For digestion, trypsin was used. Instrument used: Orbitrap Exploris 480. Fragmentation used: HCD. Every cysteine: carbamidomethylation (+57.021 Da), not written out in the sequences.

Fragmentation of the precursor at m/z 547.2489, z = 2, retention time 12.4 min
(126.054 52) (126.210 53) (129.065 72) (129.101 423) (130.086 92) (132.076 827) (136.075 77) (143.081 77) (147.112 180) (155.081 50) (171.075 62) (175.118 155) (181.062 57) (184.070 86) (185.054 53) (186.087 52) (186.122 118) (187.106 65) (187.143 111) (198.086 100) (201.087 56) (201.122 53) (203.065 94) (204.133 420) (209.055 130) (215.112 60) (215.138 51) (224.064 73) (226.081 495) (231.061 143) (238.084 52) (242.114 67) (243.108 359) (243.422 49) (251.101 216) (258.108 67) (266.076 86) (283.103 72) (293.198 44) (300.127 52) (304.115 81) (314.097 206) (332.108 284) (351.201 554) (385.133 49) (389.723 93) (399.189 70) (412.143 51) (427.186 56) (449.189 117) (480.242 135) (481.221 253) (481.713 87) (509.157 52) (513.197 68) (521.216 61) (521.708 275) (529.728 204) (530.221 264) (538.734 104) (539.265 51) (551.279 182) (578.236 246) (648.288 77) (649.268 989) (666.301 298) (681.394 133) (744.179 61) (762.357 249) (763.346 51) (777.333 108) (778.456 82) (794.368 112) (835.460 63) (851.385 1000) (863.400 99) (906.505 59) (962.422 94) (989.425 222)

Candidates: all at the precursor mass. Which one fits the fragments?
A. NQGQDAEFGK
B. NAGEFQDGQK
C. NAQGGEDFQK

A.

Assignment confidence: 0.99
Fragment assignments: 129.10 y1-H2O, 130.09 y1-NH3, 147.11 y1, 186.12 y2-H2O, 187.11 y2-NH3, 204.13 y2, 215.11 a2, 226.08 b2-NH3, 243.11 b2, 283.10 b3-NH3, 300.13 b3, 351.20 y3, 480.24 y4, 481.22 y9-H2O++, 481.71 y9-NH3++, 538.73 prec-NH3++, 551.28 y5, 666.30 y6, 777.33 y7-NH3, 794.37 y7, 851.39 y8, 962.42 y9-NH3